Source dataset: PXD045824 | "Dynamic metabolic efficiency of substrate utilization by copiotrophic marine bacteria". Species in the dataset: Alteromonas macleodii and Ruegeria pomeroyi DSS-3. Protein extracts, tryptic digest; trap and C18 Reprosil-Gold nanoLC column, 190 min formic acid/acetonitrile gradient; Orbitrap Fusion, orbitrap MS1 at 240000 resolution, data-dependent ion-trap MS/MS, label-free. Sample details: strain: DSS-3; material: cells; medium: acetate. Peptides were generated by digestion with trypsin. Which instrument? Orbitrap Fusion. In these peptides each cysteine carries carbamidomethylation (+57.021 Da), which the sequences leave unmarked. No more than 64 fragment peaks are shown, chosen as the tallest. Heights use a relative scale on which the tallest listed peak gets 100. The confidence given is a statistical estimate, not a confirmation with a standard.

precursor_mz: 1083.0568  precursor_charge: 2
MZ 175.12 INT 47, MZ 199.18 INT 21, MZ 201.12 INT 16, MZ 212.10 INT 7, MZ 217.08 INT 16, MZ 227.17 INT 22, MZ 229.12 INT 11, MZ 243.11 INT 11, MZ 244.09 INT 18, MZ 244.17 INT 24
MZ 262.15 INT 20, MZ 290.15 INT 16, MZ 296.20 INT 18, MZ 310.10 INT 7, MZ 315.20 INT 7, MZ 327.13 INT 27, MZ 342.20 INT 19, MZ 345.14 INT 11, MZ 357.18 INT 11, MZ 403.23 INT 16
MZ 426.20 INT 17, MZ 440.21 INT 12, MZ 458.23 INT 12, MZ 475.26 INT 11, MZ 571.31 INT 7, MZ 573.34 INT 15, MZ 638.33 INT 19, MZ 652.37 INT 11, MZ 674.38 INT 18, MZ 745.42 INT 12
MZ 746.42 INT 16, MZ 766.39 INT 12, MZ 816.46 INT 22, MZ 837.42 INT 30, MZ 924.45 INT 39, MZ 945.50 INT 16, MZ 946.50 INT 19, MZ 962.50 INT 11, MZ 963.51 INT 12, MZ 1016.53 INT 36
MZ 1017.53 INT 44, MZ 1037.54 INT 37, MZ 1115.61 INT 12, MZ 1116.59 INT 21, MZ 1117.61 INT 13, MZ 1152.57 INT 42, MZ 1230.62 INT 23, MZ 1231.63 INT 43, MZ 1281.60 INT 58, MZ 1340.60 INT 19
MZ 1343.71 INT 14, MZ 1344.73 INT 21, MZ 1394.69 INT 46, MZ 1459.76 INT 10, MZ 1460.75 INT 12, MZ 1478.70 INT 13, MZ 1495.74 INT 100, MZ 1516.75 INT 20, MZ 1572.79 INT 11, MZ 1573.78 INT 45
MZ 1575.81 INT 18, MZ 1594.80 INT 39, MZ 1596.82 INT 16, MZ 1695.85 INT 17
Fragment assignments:
- 175.12: y1 +R
- 262.15: y2 +S
- 475.26: y4 +NV
- 638.33: y5 +Y
- 766.39: y6 +Q
- 837.42: y7 +A
- 924.45: y8 +S
- 1037.54: y9 +L
- 1152.57: y10 +D
- 1281.60: y11 +E
- 1394.69: y12 +L
- 1495.74: y13 +T
- 1594.80: y14 +V
- 1695.85: y15 +T
- 227.17: b2 +LL
- 342.20: b3 +D
- 571.31: b5 +QT
- 458.23: y4-NH3
- 1478.70: y13-NH3
- 652.37: b6-H2O
- 199.18: a2
- 201.12: int. TV
- 229.12: int. LD
- 244.09: int. DQ
- 327.13: int. DQT-H2O
- 345.14: int. DQT
- 357.18: int. LDQ
Proposed sequence: LLDQTVTLEDLSAQYNVSR - 99%
Modified residues: none
Elemental formula: C93H153N25O34
Bond coverage: 16 of 18
Taxon: Ruegeria pomeroyi
Measured neutral mass: 2164.099 Da
Likely co-fragmented peptide: TDMGGQGGDIDVAEAATGLIDR (2+), giving b2 217.08, y2 290.15, y3 403.23, y5 573.34, y6 674.38, y7 745.42, y8 816.46, y9 945.50, y11 1115.61, y16 1572.79